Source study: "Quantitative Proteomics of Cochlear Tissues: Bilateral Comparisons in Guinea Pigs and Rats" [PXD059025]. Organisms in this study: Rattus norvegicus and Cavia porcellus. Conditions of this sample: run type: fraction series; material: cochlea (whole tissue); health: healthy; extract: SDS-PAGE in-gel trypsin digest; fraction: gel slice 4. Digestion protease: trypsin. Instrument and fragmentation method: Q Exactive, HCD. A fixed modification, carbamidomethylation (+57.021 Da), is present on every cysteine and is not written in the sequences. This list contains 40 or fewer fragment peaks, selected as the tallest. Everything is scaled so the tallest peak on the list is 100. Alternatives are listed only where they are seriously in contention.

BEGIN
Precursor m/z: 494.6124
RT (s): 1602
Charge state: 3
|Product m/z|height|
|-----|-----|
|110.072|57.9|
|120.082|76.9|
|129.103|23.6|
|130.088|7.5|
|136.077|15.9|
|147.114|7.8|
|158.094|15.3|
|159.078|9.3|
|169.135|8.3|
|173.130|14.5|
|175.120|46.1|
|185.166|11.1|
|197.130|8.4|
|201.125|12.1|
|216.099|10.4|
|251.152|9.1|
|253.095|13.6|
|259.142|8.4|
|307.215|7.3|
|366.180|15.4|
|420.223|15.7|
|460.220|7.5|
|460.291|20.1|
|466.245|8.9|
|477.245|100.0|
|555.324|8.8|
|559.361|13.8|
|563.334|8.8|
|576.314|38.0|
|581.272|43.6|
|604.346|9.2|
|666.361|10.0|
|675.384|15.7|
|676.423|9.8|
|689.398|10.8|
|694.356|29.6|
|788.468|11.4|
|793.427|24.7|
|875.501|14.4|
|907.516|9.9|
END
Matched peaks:
mz,ion
477.245,y5
110.072,Imm-H
175.120,y1
581.272,b5
576.314,y6
694.356,b6
793.427,b7
420.223,y4
366.180,IHD internal
158.094,y1-NH3
253.095,HD internal
788.468,y8
689.398,y7
216.099,b2
666.361,a6
251.152,IH internal
466.245,b4
259.142,y2-NH3
460.220,y5-NH3
ID: SQIHDIVLVGGSTR
How sure: firm, 99%
Competing matches: none found
PTMs: none; Bonds covered: 9 of 13; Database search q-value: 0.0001